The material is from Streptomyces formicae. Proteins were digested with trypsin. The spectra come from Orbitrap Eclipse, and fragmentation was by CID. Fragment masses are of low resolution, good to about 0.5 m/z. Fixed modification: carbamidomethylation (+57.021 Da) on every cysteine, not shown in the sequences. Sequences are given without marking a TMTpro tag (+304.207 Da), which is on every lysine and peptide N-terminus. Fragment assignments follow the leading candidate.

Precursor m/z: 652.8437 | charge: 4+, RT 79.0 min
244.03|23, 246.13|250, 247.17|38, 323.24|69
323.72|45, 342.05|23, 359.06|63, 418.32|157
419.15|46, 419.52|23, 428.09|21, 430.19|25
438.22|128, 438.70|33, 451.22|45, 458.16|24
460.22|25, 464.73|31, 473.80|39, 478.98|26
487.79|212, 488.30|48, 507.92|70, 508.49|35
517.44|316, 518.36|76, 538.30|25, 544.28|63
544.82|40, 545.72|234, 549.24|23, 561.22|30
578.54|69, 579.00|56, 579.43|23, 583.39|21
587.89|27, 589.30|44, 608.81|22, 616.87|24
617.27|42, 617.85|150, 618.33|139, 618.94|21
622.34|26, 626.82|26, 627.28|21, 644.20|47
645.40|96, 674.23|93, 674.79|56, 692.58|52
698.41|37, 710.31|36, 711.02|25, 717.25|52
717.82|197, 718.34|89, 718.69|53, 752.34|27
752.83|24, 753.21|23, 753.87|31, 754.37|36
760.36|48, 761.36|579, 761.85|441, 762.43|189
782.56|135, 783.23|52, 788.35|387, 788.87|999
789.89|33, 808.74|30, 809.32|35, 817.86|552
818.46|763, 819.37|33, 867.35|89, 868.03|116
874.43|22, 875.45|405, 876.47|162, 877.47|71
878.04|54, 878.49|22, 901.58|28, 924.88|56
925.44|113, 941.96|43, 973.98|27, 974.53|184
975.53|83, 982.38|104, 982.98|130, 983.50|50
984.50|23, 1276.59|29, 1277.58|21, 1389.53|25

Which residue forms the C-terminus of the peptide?
R, that is, arginine.

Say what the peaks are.
246.13  y2+ +AR
460.22  y4+ +VD
589.30  y5+ +E
617.85  y10++
717.82  y12++ +SI
761.36  y13++ +S
817.86  y14++ +L
545.72  y14+++
867.35  y15++ +V
925.44  y16++ +D
982.38  y17++ +D
418.32  b1+ +L
517.44  b2+ +V
645.40  b3+ +Q
760.36  b4+ +D
875.45  b5+ +D
438.22  b5++
974.53  b6+ +V
487.79  b6++
941.96  b14++
788.87  b18+++
674.23  y11++ or b15+++
419.15  b1+ isotope
518.36  b2+ isotope
876.47  b5+ isotope
975.53  b6+ isotope

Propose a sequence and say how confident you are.
LVQDDVLSSIHIEEHEVDAR 0.99

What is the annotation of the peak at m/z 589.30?
The peak at m/z 589.30 belongs to y5+, i.e. the last 5 residues (EVDAR), charge 1+.